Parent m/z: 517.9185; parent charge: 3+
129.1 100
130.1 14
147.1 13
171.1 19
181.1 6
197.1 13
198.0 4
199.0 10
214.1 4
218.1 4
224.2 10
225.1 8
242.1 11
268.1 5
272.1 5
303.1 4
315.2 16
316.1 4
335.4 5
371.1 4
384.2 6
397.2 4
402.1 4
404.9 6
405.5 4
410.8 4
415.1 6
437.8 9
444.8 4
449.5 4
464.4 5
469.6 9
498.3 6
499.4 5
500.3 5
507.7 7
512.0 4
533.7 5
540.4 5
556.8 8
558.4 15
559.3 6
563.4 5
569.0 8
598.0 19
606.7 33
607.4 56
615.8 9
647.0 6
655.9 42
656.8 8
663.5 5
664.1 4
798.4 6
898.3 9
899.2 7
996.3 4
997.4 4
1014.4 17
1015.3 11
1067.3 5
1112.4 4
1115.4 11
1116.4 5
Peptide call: KLPTSEEERS(ph)PAK
Confidence in the match: confident
Modifications: phosphorylation on S10; Error: -0.3 ppm; Share of listed intensity explained: 55%; Protein match: TP53-binding protein 1 (Tp53bp1, P70399); Species: Mus musculus; Neutral mass: 1550.734 Da
Identified fragments: 147.1 [y1], 218.1 [y2], 315.2 [y3], 1112.4 [y9], 556.8 [y9²⁺], 607.4 [y10²⁺], 655.9 [y11²⁺], 437.8 [y11³⁺], 242.1 [b2], 129.1 [y1-H2O], 540.4 [y5-H3PO4], 335.4 [y6-H3PO4²⁺], 798.4 [y7-H3PO4], 1014.4 [y9-H3PO4], 507.7 [y9-H3PO4²⁺], 1115.4 [y10-H3PO4], 558.4 [y10-H3PO4²⁺], 663.5 [y12-H3PO4²⁺], 224.2 [b2-H2O], 214.1 [a2], 1015.3 [y9-H3PO4 13C], 1116.4 [y10-H3PO4 13C]

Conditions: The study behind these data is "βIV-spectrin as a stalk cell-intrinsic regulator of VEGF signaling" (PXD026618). Species: Mus musculus. The sample: material: endothelial cells; extract: phosphopeptide enrichment, Fe-NTA. The mass spectrometer was Orbitrap Fusion Lumos. MS2 resolution: low (0.5 m/z tolerance).